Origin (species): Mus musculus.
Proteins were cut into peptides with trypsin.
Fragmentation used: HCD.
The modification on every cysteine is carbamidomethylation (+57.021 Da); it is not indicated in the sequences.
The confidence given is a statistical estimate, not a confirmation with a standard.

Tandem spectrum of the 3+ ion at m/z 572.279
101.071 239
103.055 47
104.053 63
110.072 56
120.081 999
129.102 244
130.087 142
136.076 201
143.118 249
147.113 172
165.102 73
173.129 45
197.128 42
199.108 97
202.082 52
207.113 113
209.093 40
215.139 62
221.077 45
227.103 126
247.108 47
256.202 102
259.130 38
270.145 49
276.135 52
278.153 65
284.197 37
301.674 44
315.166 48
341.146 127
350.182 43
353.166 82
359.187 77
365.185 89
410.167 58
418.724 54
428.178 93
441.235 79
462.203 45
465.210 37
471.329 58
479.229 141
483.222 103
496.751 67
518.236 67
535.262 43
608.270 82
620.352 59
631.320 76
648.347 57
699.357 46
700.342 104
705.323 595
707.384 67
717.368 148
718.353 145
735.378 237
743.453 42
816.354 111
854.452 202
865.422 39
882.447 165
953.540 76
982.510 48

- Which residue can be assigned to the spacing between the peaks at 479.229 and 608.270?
  Delta = 129.041; match: glutamate (E) (residue mass 129.043).

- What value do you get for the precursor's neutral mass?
  Using (m/z − 1.00728) × 3, the mass is 1713.815 Da.

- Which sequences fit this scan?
  1. QYRSLSFQPENSMK, probability 99%

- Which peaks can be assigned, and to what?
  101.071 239 a1
103.055 47 unknown
104.053 63 imm M
110.072 56 unknown
120.081 999 imm F
129.102 244 y1-18
130.087 142 y1-17
136.076 201 imm Y
143.118 249 unknown
147.113 172 y1
165.102 73 unknown
173.129 45 unknown
197.128 42 unknown
199.108 97 int. PE-28
202.082 52 int. NS
207.113 113 unknown
209.093 40 int. PE-18
215.139 62 unknown
221.077 45 unknown
227.103 126 int. PE
247.108 47 unknown
256.202 102 unknown
259.130 38 b4-18^2+
270.145 49 unknown
276.135 52 int. FQ
278.153 65 y2
284.197 37 unknown
301.674 44 unknown
315.166 48 unknown
341.146 127 int. PEN
350.182 43 unknown
353.166 82 y6^2+
359.187 77 b6-18^2+
365.185 89 y3
410.167 58 unknown
418.724 54 unknown
428.178 93 int. PENS
441.235 79 unknown
462.203 45 y4-17
465.210 37 unknown
471.329 58 unknown
479.229 141 y4
483.222 103 unknown
496.751 67 b8-18^2+
518.236 67 b4-17
535.262 43 b4
608.270 82 y5
620.352 59 a5
631.320 76 b5-17
648.347 57 b5
699.357 46 unknown
700.342 104 unknown
705.323 595 y6
707.384 67 a6
717.368 148 b6-18
718.353 145 b6-17
735.378 237 b6
743.453 42 unknown
816.354 111 y7-17
854.452 202 a7
865.422 39 b7-17
882.447 165 b7
953.540 76 unknown
982.510 48 unknown

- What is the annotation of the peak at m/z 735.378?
  At m/z 735.378 the ion is b6, which denotes the first 6 residues (QYRSLS), charge 1+.